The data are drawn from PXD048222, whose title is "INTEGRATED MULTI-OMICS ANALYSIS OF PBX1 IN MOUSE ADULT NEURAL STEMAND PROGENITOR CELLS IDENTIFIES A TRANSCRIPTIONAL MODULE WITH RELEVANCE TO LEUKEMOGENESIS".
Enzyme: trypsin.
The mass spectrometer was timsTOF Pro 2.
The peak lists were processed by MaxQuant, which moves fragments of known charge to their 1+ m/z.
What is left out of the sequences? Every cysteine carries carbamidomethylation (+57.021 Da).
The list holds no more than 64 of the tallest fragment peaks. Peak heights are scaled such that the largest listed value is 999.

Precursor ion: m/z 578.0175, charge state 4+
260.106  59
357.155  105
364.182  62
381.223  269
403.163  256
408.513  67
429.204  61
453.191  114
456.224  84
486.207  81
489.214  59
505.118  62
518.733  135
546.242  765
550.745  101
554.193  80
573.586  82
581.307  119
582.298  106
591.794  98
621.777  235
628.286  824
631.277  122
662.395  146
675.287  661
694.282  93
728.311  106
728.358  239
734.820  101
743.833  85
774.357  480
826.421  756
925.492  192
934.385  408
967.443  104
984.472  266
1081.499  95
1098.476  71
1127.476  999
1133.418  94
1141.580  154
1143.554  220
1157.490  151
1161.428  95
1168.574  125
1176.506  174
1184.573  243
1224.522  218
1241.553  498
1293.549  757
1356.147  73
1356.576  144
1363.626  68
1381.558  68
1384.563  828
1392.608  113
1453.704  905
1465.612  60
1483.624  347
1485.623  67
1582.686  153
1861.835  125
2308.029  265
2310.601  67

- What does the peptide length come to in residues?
  19 residues long.

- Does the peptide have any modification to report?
  No modifications to list.

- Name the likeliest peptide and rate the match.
  LQKHEDTDCPCVVVSCPHK (99%)

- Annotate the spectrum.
  357.155 is int. PCV, 364.182 is y6^2, 381.223 is y3, 456.224 is int. PCVV, 591.794 is y10^2, 628.286 is y5, 826.421 is y7, 925.492 is y8, 967.443 is b8, 1098.476 is y18^2, 1127.476 is b9, 1224.522 is b10, 1384.563 is b11, 1465.612 is b12-H2O, 1483.624 is b12, 1582.686 is b13

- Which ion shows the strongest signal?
  The peak at m/z 1127.476 is b9: the first 9 residues (LQKHEDTDC), charge 1+.

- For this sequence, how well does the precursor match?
  theoretical_mz=578.0172; error=+0.4 ppm.

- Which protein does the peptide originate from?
  TNF receptor-associated factor 3 (Traf3, Q60803), residues 188 to 206.

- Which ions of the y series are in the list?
  y3, y5, y6, y7, y8, y10 and y18.